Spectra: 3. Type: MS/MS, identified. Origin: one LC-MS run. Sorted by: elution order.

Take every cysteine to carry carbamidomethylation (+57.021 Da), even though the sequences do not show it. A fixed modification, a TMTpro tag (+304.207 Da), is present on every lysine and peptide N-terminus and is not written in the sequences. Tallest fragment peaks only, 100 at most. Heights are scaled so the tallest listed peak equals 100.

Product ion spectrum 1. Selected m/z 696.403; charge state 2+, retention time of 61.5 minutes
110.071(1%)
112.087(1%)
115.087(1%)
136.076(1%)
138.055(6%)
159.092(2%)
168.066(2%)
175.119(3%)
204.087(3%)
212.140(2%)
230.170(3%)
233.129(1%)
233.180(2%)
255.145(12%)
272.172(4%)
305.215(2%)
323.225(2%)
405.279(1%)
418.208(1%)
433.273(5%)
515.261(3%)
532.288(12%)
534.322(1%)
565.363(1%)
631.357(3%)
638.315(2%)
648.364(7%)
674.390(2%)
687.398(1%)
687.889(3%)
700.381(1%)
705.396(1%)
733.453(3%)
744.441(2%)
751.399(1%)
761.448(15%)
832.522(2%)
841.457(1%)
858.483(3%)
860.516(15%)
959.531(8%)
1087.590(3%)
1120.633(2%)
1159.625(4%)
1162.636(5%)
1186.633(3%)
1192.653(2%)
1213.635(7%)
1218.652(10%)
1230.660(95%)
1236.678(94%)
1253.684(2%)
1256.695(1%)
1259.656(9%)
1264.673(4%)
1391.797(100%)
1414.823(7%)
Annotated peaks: 112.09: Imm-R-NH3; 136.08: Imm-Y; 175.12: y_1; 255.15: y_2-NH3; 272.17: y_2; 305.22: intact tag; 405.28: a_1; 418.21: y_3-NH3; 433.27: b_1; 515.26: y_4-NH3; 532.29: y_4; 534.32: b_2; 631.36: y_5; 648.36: b_3; 687.40: prec-H2O²⁺; 687.89: prec-NH3²⁺; 733.45: a_4; 744.44: y_6; 761.45: b_4; 832.52: a_5; 841.46: y_7-NH3; 858.48: y_7; 860.52: b_5; 959.53: y_8; 1120.63: b_7; 1391.80: prec
Peptide: QTNLVPYPR - 0.99
Formula: C57[13C]7H103N15[15N]2O17 | Backbone bonds with an ion: 7 of 8 | Termini: one end was not made by the enzyme | Order taken from the database: P6-Y7

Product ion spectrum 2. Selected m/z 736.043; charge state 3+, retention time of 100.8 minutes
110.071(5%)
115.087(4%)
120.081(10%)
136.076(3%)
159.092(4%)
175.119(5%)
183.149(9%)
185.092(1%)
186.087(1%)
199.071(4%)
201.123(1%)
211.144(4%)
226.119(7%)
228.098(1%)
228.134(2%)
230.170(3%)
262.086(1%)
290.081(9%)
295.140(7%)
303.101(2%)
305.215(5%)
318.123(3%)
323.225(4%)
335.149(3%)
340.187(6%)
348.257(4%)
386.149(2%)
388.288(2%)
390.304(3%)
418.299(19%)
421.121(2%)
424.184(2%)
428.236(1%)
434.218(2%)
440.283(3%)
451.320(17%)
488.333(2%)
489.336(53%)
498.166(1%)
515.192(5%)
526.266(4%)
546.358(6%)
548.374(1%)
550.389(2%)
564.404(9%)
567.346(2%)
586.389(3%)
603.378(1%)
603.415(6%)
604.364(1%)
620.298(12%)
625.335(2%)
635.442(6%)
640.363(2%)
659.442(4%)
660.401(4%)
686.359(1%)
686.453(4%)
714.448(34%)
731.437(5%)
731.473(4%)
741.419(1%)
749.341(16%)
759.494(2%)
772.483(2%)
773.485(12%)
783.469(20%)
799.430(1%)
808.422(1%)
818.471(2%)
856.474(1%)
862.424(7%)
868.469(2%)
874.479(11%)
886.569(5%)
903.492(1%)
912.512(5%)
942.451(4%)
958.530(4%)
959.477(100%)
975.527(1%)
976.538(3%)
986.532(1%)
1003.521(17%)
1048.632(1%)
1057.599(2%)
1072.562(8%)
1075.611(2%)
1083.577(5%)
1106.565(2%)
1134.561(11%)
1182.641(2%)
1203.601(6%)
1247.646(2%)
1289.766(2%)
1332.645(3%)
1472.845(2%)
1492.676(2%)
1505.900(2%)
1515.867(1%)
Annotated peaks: 159.09: Imm-W; 175.12: y_1; 183.15: internal-IP-CO; 211.14: internal-IP; 226.12: internal-PQ; 262.09: internal-CE-CO; 290.08: internal-CE; 305.22: intact tag; 318.12: y_2-NH3; 335.15: y_2; 340.19: internal-PIE; 386.15: internal-PQC; 390.30: a_1; 418.30: b_1; 421.12: internal-CEM; 434.22: y_3; 489.34: b_2; 515.19: internal-PQCE; 526.27: internal-PIEW; 586.39: b_3; 620.30: y_4; 625.34: internal-PIEWV; 686.45: a_4; 714.45: b_4; 749.34: y_5; 856.47: b_5-H2O; 862.42: y_6; 874.48: b_5; 942.45: y_7-NH3; 959.48: y_7; 975.53: a_6; 1003.52: b_6; 1072.56: y_8; 1106.57: a_7; 1134.56: b_7; 1203.60: y_9; 1247.65: b_8; 1332.65: y_10; 1492.68: y_11
Peptide: IAPQCEMIPIEWVCR - 0.99
Formula: C91[13C]7H157N23[15N]2O26S3 | Backbone bonds with an ion: 14 of 14 | Termini: one end was not made by the enzyme | Order taken from the database: none

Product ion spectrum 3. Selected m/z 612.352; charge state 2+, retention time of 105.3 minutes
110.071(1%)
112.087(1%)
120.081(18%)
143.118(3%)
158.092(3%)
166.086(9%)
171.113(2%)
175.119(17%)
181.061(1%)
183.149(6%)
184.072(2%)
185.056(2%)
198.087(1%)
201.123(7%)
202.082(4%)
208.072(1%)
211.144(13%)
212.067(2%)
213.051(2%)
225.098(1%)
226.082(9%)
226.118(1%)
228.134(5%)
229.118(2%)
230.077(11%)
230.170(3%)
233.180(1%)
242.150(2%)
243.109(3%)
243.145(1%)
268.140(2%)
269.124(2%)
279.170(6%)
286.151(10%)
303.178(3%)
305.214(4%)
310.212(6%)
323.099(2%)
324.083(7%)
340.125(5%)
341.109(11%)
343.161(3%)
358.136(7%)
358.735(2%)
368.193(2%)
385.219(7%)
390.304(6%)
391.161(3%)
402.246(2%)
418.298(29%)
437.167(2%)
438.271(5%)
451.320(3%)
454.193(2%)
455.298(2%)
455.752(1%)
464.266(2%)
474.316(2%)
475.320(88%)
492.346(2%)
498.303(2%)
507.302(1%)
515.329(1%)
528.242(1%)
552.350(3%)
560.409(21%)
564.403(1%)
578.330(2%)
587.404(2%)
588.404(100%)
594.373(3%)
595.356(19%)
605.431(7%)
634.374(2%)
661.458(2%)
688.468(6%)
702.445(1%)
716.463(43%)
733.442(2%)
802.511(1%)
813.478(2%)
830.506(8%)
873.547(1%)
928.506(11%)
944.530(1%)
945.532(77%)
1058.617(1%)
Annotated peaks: 120.08: Imm-F; 143.12: internal-GL-CO; 166.09: y_1; 171.11: internal-GL; 201.12: internal-DL-CO; 202.08: internal-ND-CO; 229.12: internal-DL; 230.08: internal-ND; 242.15: internal-LQ; 243.11: internal-QN; 279.17: y_2; 305.21: intact tag; 343.16: internal-NDL; 358.14: internal-QND; 390.30: a_1; 418.30: b_1; 475.32: b_2; 560.41: a_3; 588.40: b_3; 688.47: a_4; 716.46: b_4; 802.51: a_5; 813.48: b_5-NH3; 830.51: b_5; 928.51: b_6-NH3; 945.53: b_6; 1058.62: b_7
Peptide: LGLQNDLF - 0.99
Formula: C50[13C]7H91N11[15N]2O16 | Backbone bonds with an ion: 7 of 7 | Termini: one end was not made by the enzyme | Order taken from the database: none

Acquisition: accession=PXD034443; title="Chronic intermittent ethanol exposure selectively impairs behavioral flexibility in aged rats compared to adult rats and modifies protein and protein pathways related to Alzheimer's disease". The sample was obtained from Rattus norvegicus. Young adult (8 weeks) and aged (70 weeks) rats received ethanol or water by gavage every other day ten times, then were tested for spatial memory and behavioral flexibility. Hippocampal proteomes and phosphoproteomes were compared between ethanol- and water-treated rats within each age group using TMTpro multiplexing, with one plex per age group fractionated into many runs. The proteins underwent trypsin digestion. Data were collected on Q Exactive HF.